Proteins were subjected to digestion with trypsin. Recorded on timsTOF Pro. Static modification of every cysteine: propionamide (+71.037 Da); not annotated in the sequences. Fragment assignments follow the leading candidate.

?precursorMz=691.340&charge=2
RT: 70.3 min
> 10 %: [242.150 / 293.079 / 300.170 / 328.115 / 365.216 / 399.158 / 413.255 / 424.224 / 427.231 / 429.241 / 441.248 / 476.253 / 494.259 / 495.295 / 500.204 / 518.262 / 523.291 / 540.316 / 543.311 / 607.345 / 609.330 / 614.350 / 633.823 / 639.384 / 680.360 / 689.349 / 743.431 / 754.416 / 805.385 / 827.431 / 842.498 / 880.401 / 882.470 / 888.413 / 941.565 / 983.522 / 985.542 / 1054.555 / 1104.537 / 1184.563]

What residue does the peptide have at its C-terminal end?
Lysine (K).

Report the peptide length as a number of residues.
Length: 12 residues.

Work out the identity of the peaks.
328.115 b3, 365.216 y3, 399.158 b4, 476.253 y4-H2O, 494.259 y4, 500.204 b5, 518.262 internal-QFIE, 607.345 y5, 633.823 y11++, 754.416 y6, 882.470 y7, 888.413 b8, 983.522 y8, 1054.555 y9

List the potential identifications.
DPDATQFIEFAK [almost certain]